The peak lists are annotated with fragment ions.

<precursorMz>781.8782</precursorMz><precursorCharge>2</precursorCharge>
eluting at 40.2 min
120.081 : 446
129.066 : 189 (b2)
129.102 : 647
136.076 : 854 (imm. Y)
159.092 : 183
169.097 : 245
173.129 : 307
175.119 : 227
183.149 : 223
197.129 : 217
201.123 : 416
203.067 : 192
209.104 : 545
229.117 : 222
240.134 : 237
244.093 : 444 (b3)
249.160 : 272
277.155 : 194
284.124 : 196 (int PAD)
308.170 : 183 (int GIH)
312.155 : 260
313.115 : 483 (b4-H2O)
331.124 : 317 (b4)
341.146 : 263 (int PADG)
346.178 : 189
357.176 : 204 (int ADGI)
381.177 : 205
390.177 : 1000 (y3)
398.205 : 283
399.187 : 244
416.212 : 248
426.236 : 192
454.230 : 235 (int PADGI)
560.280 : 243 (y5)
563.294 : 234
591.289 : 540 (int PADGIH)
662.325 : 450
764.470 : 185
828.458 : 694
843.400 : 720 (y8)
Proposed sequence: AGDSIYIPADGIHAY
Certainty: 0.85
Formula: C71H103N17O23; Bonds covered: 6 of 14; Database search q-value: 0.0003; Observed mass: 1561.742 Da; Specificity: one end was not made by the enzyme; Stretches of unproven order: A1-G2, I5-I7, P8-D10, G11-I12, H13-Y15

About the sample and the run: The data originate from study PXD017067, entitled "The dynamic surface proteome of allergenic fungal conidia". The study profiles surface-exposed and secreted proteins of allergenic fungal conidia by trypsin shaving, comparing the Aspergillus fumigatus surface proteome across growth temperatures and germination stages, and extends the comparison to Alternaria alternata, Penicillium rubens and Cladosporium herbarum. The peptides come from proteins digested with trypsin. Analysis was carried out on Q Exactive.